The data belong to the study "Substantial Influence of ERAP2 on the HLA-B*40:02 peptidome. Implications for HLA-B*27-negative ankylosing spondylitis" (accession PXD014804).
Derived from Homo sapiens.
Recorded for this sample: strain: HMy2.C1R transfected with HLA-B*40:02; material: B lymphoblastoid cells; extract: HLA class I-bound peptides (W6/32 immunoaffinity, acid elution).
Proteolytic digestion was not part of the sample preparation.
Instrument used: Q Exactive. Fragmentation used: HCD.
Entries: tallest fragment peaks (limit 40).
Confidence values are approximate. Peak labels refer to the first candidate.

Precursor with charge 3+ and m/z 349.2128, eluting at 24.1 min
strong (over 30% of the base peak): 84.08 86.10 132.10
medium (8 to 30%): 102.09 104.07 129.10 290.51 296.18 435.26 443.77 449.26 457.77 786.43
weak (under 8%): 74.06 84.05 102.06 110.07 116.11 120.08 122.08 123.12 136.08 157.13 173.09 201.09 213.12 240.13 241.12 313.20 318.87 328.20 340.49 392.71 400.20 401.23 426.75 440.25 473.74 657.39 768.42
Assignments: 132.10 y1 +L; 401.23 b7++; 457.77 b8++ +L; 240.13 b2-H2O; 241.12 b2-NH3; 392.71 b7-NH3++; 449.26 b8-NH3++; 173.09 internal EA-CO; 201.09 internal EA; 84.05 imm(E-H2O); 84.08 imm(K-NH3); 86.10 imm(L/I); 102.06 imm(E)
Match: KEKSKEALL
Estimated confidence: 0.90
Other candidates: n/a
Molecular formula: C46H84N12O15 | Calculated mass: 1044.6179 Da | Error: -1.3 ppm | Matched intensity: 61% | Protein match: Protein FAM161A (FAM161A, Q3B820) | Position in protein: 311-319 | Species: Homo sapiens | Measured neutral mass: 1044.617 Da | Order not shown by the fragments: K1-A7